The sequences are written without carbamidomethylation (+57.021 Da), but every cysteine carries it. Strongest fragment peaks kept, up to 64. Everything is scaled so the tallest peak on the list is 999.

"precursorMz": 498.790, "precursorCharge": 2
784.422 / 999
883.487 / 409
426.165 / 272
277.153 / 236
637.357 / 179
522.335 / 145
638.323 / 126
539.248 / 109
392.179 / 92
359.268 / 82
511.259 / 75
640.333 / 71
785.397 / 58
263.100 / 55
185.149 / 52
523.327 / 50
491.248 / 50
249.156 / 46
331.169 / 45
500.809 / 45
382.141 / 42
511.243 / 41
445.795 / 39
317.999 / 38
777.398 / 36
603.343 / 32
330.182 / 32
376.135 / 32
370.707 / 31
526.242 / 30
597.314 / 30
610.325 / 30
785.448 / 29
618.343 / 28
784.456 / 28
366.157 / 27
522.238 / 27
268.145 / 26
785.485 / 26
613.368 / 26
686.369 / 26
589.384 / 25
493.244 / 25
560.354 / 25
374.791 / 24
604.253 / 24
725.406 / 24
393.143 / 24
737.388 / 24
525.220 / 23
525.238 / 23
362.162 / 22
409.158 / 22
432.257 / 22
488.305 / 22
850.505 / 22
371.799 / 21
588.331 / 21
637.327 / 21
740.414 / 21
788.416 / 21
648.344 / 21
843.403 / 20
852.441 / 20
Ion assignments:
| m/z | ion |
|---|---|
| 359.268 | y3 +LVK |
| 522.335 | y4 +Y |
| 637.357 | y5 +D |
| 784.422 | y6 +F |
| 883.487 | y7 +V |
| 638.323 | b5 |
| 610.325 | a5 |
| 426.165 | int(FDY) |
| 491.248 | int(DYLV) |
| 525.238 | int(VFDY) |
| 539.248 | int(FDYL) |
Putative peptide: IVFDYLVK
Confidence in the match: confident
Mods: none; Molecular formula: C50H77N9O12; Cleavages seen: 5 of 7; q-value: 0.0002; Taxon: Caulobacter vibrioides

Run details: Origin (species): Caulobacter vibrioides NA1000. The protease here was trypsin. Instrument: timsTOF Pro.